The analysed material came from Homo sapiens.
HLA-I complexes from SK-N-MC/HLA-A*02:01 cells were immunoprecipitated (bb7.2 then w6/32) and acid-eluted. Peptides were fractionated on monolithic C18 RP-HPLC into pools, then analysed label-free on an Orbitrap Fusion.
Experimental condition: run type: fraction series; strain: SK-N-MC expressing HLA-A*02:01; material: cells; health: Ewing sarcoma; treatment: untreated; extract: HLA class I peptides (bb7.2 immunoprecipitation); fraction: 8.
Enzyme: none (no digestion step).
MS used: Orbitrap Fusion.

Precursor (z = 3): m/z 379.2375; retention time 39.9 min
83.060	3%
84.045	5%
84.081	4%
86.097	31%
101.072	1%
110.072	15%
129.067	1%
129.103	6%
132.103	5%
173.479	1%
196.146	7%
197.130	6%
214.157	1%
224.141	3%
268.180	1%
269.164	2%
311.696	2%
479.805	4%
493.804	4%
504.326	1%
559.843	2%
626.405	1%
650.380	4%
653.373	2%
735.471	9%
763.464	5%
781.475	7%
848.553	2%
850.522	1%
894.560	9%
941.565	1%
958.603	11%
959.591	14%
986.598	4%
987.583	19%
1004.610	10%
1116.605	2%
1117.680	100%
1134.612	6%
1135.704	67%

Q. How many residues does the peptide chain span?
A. Length: 9 residues.

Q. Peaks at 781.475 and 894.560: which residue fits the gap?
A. Between the peaks lies a gap of 113.085, matching leucine or isoleucine (L/I), for which the residue mass is 113.084.

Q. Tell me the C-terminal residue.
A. Leucine or isoleucine, written L/I.

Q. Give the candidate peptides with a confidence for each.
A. QLIKRVEHL
Conf.: secure

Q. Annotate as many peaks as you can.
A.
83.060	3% [n/a]
84.045	5% [immonium E-H2O]
84.081	4% [immonium K-NH3]
86.097	31% [immonium L/I]
101.072	1% [a1]
110.072	15% [immonium H]
129.067	1% [n/a]
129.103	6% [n/a]
132.103	5% [y1]
173.479	1% [n/a]
196.146	7% [n/a]
197.130	6% [n/a]
214.157	1% [a2]
224.141	3% [b2-H2O]
268.180	1% [n/a]
269.164	2% [y2]
311.696	2% [n/a]
479.805	4% [n/a]
493.804	4% [b8-H2O++]
504.326	1% [y8++]
559.843	2% [n/a]
626.405	1% [n/a]
650.380	4% [n/a]
653.373	2% [y5]
735.471	9% [n/a]
763.464	5% [y6-H2O]
781.475	7% [y6]
848.553	2% [n/a]
850.522	1% [b7-NH3]
894.560	9% [y7]
941.565	1% [n/a]
958.603	11% [n/a]
959.591	14% [n/a]
986.598	4% [b8-H2O]
987.583	19% [b8-NH3]
1004.610	10% [b8]
1116.605	2% [n/a]
1117.680	100% [n/a]
1134.612	6% [n/a]
1135.704	67% [prec]

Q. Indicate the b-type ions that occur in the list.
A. b8.

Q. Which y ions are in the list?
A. y1, y2, y5, y6, y7 and y8.